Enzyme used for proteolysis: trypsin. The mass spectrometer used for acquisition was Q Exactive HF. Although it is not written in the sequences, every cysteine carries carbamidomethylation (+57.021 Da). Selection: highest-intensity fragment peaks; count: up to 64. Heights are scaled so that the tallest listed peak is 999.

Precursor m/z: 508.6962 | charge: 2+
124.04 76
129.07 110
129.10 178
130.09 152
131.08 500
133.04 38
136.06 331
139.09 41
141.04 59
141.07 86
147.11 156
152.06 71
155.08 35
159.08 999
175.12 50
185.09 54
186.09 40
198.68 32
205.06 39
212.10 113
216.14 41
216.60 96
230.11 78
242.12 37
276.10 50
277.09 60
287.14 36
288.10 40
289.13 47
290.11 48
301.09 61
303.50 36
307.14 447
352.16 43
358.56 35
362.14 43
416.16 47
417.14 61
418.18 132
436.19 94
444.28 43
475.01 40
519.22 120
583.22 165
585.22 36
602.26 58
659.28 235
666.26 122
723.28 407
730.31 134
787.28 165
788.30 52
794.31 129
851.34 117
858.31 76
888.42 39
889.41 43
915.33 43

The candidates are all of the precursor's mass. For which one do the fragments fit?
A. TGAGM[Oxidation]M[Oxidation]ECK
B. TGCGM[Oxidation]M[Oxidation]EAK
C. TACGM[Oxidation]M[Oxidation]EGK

TGAGM[Oxidation]M[Oxidation]ECK, listed as A.

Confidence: 99%
Peak labels: 147.11 is y1 +K | 307.14 is y2 +C | 436.19 is y3 +E | 583.22 is y4 +M[Oxidation] | 787.28 is y6 +GM[Oxidation] | 858.31 is y7 +A | 915.33 is y8 +G | 159.08 is b2 +TG | 230.11 is b3 +A | 287.14 is b4 +G | 129.10 is y1-H2O | 130.09 is y1-NH3 | 289.13 is y2-H2O | 290.11 is y2-NH3 | 418.18 is y3-H2O | 519.22 is y4-CH4SO | 666.26 is y5-CH4SO | 723.28 is y6-CH4SO | 794.31 is y7-CH4SO | 851.34 is y8-CH4SO | 141.07 is b2-H2O | 212.10 is b3-H2O | 416.16 is b5-H2O | 131.08 is a2 | 129.07 is int(GA) | 186.09 is int(GAG) | 205.06 is int(GM[Oxidation]) | 276.10 is int(AGM[Oxidation]) | 277.09 is int(M[Oxidation]E) | 133.04 is imm. C(cam)